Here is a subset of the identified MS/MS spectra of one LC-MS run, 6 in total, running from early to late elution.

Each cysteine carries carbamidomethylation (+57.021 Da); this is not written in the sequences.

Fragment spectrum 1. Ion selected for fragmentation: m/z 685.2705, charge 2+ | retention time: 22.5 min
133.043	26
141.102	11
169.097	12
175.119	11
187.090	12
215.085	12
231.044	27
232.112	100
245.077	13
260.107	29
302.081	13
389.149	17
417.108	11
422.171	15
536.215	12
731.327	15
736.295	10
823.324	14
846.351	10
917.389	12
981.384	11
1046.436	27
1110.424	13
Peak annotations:
232.112  a2
260.107  b2
1046.436  y9-64
133.043  a1
389.149  b3
731.327  y6-64
1110.424  y9
917.389  y8-64
981.384  y8
175.119  y1
846.351  y7-64
Potential peptides:
1) CVEADCGQM[Oxidation]QR 0.90
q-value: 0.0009
Taxon: Equus caballus
Observed mass: 1368.526 Da

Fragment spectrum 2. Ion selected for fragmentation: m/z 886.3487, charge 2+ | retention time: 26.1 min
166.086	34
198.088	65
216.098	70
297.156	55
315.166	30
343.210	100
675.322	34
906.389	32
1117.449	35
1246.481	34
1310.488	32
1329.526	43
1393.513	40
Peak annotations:
343.210  y3
216.098  b2
198.088  b2-18
297.156  b3-18
1117.449  y10-64
675.322  y6
906.389  y8
1310.488  y11
315.166  b3
Potential peptides:
1) NTVM[Oxidation]ECDACGM[Oxidation]QPAR 0.90
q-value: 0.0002
Taxon: Equus caballus
Observed mass: 1770.683 Da

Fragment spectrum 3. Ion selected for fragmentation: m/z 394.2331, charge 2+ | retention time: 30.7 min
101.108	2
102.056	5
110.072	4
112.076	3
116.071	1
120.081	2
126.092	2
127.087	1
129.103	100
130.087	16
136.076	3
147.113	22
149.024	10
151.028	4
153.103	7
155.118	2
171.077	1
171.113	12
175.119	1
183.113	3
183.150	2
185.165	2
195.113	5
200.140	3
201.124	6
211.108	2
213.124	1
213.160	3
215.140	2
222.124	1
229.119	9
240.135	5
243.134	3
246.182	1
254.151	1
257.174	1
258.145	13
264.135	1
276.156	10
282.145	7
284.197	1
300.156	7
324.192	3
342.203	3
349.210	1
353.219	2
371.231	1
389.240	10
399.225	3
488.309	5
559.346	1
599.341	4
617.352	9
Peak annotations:
129.103  y1-18
147.113  y1
130.087  y1-17
258.145  y2-18
389.240  y3
276.156  y2
229.119  b2
282.145  b3-18
300.156  b3
201.124  a2
102.056  imm(E)
488.309  y4
342.203  internal-VLE
399.225  b4
324.192  internal-VLE-18
211.108  b2-18
101.108  imm(K)
559.346  y5
371.231  y3-18
284.197  internal-AVL
Potential peptides:
1) VEAVLEK 0.95
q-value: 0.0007
Taxon: Equus caballus
Observed mass: 786.452 Da

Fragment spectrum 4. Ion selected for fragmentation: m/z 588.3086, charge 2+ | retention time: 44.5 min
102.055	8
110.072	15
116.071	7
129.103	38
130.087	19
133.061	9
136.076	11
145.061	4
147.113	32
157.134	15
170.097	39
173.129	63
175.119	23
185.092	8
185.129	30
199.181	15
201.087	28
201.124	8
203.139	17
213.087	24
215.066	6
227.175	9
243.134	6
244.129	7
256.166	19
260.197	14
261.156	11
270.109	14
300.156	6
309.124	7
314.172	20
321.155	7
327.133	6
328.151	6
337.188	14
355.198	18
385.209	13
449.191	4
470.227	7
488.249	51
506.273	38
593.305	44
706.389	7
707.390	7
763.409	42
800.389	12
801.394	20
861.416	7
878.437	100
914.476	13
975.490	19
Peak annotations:
878.437  y7
173.129  a2
488.249  y8^2
175.119  y1
975.490  y8
385.209  b4
201.124  b2
102.055  imm(E)
861.416  y7-17
Potential peptides:
1) TVPSIETWSR 0.99
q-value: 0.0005
Taxon: Equus caballus
Observed mass: 1174.603 Da

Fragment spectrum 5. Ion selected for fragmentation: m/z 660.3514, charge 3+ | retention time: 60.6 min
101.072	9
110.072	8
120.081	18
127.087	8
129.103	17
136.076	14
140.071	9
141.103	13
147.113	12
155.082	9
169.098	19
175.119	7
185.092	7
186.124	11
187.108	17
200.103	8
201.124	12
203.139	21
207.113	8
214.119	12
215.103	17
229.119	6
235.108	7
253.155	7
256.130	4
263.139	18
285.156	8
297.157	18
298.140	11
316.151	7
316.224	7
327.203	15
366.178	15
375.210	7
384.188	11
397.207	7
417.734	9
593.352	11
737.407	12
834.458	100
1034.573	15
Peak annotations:
834.458  y8
169.098  internal-PA
120.081  imm(F)
297.157  internal-PAQ
187.108  a2
215.103  b2
1034.573  y10
141.103  internal-PA-28
737.407  y7
201.124  internal-LS
384.188  internal-SPAQ
593.352  y5
298.140  internal-DLS-18
101.072  imm(Q)
155.082  internal-PG
417.734  y8^2
200.103  internal-AQ
207.113  internal-SF-28
127.087  internal-PG-28
110.072  imm(H)
397.207  b4-18
175.119  y1
235.108  internal-SF
185.092  internal-SP
316.151  internal-DLS
229.119  internal-DL
256.130  internal-SPA
Potential peptides:
1) VDLSFSPAQSLPGSPAHLR 0.90
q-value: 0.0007
Taxon: Equus caballus
Observed mass: 1978.032 Da

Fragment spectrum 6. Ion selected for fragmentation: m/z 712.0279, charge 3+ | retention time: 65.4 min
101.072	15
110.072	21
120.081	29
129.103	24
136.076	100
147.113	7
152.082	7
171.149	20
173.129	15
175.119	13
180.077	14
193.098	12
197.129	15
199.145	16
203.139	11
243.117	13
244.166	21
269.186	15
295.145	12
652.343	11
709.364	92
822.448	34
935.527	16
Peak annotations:
136.076  imm(Y)
709.364  y6
822.448  y7
171.149  a2
935.527  y8
199.145  b2
101.072  imm(Q)
175.119  y1
652.343  y5
Potential peptides:
1) VVYTCVEGYQLIGSINYR 0.90
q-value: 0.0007
Taxon: Equus caballus
Observed mass: 2133.062 Da

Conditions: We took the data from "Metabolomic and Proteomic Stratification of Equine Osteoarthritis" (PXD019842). The biological material was derived from Equus caballus. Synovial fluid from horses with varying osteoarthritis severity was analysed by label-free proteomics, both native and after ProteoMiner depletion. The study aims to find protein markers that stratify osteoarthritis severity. Sample details: material: synovial fluid; extract: ProteoMiner depleted. Digest: trypsin. The data come from Q Exactive.